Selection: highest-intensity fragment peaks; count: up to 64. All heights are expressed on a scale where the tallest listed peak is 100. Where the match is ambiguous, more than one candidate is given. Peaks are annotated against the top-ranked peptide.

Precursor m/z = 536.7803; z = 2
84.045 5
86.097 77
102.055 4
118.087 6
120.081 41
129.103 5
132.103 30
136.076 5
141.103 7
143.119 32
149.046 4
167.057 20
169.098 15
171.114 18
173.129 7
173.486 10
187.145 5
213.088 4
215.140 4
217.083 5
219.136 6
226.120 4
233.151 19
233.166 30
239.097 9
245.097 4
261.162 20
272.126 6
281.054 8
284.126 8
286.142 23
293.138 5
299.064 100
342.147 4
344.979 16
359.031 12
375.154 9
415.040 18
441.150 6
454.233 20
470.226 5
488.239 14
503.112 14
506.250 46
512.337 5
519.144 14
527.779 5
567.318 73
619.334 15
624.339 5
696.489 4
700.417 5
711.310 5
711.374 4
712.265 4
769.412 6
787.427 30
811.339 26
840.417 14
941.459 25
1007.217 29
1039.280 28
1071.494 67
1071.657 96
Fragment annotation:
  132.10 y1+
  233.15 y2+
  506.25 y5+
  619.33 y6+
  787.43 y8+
  171.11 b2+
  286.14 b3+
  454.23 b5+
  567.32 b6+
  624.34 b7+
  711.37 b8+
  840.42 b9+
  941.46 b10+
  215.14 y2-H2O+
  488.24 y5-H2O+
  769.41 y8-H2O+
  143.12 a2+
  527.78 precursor-H2O++
  284.13 internal-DPA
  375.15 internal-GSET
  84.05 immonium E-H2O
  86.10 immonium L/I
  102.06 immonium E
Candidate peptides: {"GLDPALGSETL": 0.99}
Formula: C46H77N11O18 | Calculated monoisotopic mass: 1071.5448 Da | Mass error: +1.2 ppm | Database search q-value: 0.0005 | Protein: Small kinetochore-associated protein (KNSTRN, Q9Y448) | Protein positions: 225-235 | Organism: Homo sapiens

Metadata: Sample species: Homo sapiens. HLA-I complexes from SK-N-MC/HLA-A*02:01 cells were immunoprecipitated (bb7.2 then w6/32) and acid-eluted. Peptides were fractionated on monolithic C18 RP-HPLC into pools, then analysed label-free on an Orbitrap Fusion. Experimental condition: run type: fraction series; strain: SK-N-MC expressing HLA-A*02:01; material: cells; health: Ewing sarcoma; treatment: untreated; extract: HLA class I peptides (bb7.2 immunoprecipitation); fraction: 1. No digest: the peptides were measured without adding a protease. The instrument in this experiment was Orbitrap Fusion.